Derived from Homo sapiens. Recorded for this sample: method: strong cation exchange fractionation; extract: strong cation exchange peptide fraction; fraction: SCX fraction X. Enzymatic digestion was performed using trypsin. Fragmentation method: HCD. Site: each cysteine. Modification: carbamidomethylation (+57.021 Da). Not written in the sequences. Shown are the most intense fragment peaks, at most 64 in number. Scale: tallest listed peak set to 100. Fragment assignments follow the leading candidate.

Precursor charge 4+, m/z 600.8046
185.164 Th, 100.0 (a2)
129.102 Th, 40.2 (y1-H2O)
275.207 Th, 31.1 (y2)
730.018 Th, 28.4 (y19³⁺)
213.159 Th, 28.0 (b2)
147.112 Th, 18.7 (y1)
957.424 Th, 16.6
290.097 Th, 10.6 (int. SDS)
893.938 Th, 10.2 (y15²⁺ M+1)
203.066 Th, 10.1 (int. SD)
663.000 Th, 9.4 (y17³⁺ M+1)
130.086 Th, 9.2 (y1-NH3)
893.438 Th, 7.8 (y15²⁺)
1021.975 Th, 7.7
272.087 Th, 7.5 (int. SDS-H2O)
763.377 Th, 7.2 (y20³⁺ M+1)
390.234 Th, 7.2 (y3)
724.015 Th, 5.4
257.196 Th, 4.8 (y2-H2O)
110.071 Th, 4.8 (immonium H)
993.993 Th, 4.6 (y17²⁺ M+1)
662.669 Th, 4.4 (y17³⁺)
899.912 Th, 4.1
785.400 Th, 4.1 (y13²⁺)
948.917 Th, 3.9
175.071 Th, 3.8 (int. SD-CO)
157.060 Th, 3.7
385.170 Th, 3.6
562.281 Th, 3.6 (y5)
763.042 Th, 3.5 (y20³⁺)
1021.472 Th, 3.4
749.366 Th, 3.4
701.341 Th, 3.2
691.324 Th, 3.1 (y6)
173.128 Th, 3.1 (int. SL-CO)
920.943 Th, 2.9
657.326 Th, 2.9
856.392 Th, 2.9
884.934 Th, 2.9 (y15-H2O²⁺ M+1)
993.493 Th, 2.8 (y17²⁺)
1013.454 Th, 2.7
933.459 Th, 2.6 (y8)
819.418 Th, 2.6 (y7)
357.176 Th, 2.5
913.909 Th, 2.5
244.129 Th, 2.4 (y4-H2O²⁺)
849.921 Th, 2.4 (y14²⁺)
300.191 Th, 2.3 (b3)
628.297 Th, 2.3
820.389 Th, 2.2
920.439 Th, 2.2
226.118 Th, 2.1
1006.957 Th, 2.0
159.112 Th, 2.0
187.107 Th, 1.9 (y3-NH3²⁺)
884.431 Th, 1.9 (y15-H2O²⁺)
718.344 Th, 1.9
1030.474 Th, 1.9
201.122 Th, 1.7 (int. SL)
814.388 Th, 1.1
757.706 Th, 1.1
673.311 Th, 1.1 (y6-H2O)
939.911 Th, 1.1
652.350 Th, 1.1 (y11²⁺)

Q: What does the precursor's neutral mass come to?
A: The calculation (m/z − 1.00728) × 4 returns 2399.189 Da.

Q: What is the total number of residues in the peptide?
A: 21 amino acid residues.

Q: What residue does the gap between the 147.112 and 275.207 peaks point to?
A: That is a gap of 128.095, so it matches lysine (K) (residue mass 128.095).

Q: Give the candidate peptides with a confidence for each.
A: LVSDSLSEHEKNKNKEGDDKK, firm